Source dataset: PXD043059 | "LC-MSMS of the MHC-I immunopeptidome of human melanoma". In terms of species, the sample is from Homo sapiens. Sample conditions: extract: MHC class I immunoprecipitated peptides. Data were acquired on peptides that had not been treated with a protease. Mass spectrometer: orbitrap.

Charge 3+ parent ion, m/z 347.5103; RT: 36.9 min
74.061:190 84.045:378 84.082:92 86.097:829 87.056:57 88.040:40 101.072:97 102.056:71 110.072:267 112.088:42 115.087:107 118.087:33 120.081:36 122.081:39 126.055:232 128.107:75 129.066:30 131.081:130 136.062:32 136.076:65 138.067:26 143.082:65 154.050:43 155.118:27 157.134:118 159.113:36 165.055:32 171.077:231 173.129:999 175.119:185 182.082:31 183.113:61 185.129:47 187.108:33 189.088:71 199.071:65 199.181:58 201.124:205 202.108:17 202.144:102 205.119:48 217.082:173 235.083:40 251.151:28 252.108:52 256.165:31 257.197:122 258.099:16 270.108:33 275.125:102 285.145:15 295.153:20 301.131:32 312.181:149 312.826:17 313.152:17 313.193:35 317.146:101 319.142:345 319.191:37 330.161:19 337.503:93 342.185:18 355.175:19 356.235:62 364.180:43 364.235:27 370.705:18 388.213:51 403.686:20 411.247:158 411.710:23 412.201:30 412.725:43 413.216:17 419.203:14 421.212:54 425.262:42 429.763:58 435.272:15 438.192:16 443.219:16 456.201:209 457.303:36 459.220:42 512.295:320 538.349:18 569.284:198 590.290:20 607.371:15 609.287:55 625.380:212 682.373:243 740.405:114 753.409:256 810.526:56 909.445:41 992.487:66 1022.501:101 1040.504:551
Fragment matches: 182.082: y1, 319.142: y2, 456.201: y3, 569.284: y4, 285.145: y4^2, 682.373: y5, 753.409: y6, 412.725: y7^2, 217.082: b2, 301.131: y2-18, 438.192: y3-18, 199.071: b2-18, 270.108: b3-18, 102.056: a1, 189.088: a2, 256.165: int(AAL), 364.235: int(LIH), 388.213: int(IHH), 435.272: int(ALIH), 84.045: imm(E-18), 86.097: imm(L/I), 110.072: imm(H), 136.076: imm(Y)
ID: ESAALIHHY (prob. 99%)
Mods: none
Explained intensity: 34%
Cleavages seen: 7 of 8
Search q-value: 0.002
Another precursor seems to contribute: TVTDLTVHR [z=3] - 175.119: y1, 201.124: b2, 312.181: y2, 411.247: y3, 512.295: y4, 625.380: y5, 740.405: y6